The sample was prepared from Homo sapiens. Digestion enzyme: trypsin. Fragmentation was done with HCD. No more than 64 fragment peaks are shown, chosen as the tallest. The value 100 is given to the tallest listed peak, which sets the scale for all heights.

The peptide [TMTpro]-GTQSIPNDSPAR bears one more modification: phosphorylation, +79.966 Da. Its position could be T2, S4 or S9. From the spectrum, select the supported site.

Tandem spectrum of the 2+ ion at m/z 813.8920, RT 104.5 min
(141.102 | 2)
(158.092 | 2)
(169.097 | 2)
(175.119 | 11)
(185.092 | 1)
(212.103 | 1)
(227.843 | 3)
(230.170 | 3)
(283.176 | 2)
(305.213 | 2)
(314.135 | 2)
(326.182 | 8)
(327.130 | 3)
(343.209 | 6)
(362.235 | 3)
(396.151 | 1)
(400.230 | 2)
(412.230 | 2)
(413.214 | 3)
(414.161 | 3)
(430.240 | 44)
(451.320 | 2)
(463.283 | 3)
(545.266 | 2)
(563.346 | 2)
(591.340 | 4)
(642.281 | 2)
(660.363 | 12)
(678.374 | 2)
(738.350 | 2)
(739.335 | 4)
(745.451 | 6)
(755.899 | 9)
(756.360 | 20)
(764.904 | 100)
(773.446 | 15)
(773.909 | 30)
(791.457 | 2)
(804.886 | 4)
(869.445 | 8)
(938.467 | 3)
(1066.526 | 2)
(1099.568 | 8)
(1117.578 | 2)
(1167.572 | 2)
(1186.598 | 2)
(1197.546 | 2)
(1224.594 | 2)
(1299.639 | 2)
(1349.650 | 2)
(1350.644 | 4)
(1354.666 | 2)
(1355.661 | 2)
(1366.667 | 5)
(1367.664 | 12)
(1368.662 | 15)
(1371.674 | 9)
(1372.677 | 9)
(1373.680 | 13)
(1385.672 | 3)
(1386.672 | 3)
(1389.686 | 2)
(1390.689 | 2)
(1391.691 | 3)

Modified at S4: [TMTpro]-GTQS[Phospho]IPNDSPAR. The fragment evidence, b2 at 463.283 and b3 at 591.340, agrees with S4 but not with T2. Evidence: y4 at 430.240, y7 at 756.360 and y8 at 869.445. Fits S4. Does not fit S9.

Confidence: 99%
Peaks accounted for: 141.102 -> int(PA-CO); 158.092 -> y1-NH3; 169.097 -> int(PA); 175.119 -> y1; 185.092 -> int(SP); 212.103 -> int(PN); 305.213 -> intact tag; 326.182 -> y3-NH3; 327.130 -> int(PND); 343.209 -> y3; 362.235 -> b1; 412.230 -> y4-H2O; 413.214 -> y4-NH3; 414.161 -> int(PNDS); 430.240 -> y4; 463.283 -> b2; 545.266 -> y5; 563.346 -> a3; 591.340 -> b3; 642.281 -> y6-NH3; 660.363 -> b4-H3PO4; 738.350 -> y7-H2O; 739.335 -> y7-NH3; 756.360 -> y7; 764.904 -> parent-H3PO4++; 773.446 -> b5-H3PO4; 804.886 -> parent-H2O++; 869.445 -> y8; 938.467 -> y9-H3PO4; 1066.526 -> y10-H3PO4; 1099.568 -> b8-H3PO4; 1167.572 -> y11-H3PO4; 1186.598 -> b9-H3PO4; 1197.546 -> b8